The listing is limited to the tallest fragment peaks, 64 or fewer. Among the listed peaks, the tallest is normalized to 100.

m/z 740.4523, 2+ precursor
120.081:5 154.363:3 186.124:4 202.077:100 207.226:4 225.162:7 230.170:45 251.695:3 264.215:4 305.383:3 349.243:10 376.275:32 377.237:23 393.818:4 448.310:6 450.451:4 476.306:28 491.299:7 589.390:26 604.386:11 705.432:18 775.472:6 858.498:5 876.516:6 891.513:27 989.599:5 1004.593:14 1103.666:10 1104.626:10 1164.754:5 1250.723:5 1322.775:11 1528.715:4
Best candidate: (+229.16)-FVLWTIDK(+229.16) (confident)
Mods: a TMT 6/10/11-plex tag on the N-terminus and a TMT 6/10/11-plex tag on K8 | Molecular formula: C67[13C]8H116N12[15N]2O16 | Monoisotopic mass: 1478.8903 Da | Precursor mass error: -0.2 ppm | Matched intensity: 65% | Bonds covered: 7 of 7 | Order taken from the database: none
Ion assignments:
imm F	120.081
tag ion	230.170
a1	349.243
y1	376.275
b1	377.237
a2	448.310
b2	476.306
y2	491.299
b3	589.390
y3	604.386
y4	705.432
b4	775.472
b5-H2O	858.498
b5	876.516
y5	891.513
b6	989.599
y6	1004.593
y7	1103.666
b7	1104.626

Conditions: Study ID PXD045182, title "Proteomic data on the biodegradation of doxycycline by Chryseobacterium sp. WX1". This sample is of Chryseobacterium sp. P567 origin. Conditions of this sample: strain: WX1; material: cells; time: 24 h; medium: doxycycline degradation medium. Digestion protease: trypsin. Measured on Orbitrap Exploris 480 (HCD).